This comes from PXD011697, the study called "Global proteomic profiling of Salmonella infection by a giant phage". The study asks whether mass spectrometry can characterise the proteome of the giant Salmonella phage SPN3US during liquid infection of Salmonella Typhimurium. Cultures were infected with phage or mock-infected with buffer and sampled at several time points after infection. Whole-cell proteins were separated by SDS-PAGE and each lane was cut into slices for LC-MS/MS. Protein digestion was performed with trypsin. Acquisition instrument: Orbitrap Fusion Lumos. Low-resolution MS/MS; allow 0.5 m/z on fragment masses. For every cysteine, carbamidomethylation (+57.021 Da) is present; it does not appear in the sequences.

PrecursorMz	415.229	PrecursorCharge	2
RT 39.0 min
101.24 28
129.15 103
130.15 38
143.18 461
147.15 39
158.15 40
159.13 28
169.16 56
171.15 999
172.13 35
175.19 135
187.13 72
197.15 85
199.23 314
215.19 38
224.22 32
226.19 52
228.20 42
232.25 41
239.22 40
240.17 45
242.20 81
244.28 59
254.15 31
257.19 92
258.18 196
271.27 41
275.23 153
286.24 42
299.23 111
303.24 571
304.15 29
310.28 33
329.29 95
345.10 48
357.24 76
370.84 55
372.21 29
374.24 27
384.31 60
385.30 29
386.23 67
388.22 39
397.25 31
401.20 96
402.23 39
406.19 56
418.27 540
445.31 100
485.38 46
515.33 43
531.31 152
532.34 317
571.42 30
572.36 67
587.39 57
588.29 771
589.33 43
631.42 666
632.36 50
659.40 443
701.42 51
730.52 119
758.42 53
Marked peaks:
ion	m/z
a2	143.18
y1-NH3	158.15
b2	171.15
y1	175.19
b3-H2O	224.22
b3	242.20
y5-H2O++	257.19
b4	299.23
b5	386.23
b6	485.38
y5	531.31
y6-NH3	571.42
y6	588.29
y6 isotope	589.33
y7	659.40
y8	730.52
Proposed peptide: [+42.0106]-GAAGSVGLR
Confidence: favoured
Measured neutral mass: 828.443 Da